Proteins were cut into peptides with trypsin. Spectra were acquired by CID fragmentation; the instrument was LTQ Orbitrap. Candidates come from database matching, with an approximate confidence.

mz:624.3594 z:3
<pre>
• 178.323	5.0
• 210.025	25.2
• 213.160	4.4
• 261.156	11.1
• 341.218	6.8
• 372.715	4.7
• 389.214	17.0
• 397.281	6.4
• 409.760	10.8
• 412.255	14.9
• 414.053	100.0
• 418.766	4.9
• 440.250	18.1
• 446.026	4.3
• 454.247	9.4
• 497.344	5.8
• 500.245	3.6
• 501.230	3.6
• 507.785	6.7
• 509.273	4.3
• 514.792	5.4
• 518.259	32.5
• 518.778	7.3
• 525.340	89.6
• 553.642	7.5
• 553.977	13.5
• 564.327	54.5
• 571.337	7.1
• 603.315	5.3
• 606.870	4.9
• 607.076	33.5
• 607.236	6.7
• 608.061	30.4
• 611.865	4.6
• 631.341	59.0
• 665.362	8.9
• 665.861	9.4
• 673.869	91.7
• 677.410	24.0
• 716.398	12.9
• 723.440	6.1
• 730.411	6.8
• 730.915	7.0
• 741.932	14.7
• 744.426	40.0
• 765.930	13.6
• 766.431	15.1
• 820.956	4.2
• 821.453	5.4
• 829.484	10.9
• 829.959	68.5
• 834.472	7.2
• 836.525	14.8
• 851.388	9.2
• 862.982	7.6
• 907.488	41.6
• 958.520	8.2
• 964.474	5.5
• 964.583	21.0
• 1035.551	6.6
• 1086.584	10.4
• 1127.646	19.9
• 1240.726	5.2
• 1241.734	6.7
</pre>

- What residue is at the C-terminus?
  K, lysine.

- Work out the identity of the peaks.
  y3 +GGK at 261.156 | y4 +Q at 389.214 | y5 +E at 518.259 | y6 +I at 631.341 | y7 +I at 744.426 | y7^2 at 372.715 | y8 +Y at 907.488 | y8^2 at 454.247 | y9 +Q at 1035.551 | y12^2 +PTI at 673.869 | y13^2 +L at 730.411 | y14^2 +A at 765.930 | y15^2 +Q at 829.959 | y15^3 at 553.642 | b2 +IV at 213.160 | b3 +Q at 341.218 | b4 +A at 412.255 | b5 +L at 525.340 | b7 +PT at 723.440 | b8 +I at 836.525 | b9 +Q at 964.583 | b10 +Y at 1127.646 | b11 +I at 1240.726 | y5-H2O at 500.245 | y5-NH3 at 501.230 | y9-H2O^2 at 509.273 | y12-NH3^2 at 665.362 | y15-H2O^2 at 820.956 | y15-NH3^2 at 821.453 | a5 at 497.344 | internal-PTIQ at 440.250 | internal-PTIQY at 603.315 | internal-PTIQYI at 716.398 | y15^3 13C at 553.977 | y12-NH3^2 13C at 665.861 | y13^2 13C at 730.915 | y14^2 13C at 766.431 | b11 13C at 1241.734

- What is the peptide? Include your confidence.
  IVQALPTIQYIIEQGGK (prob. 99%)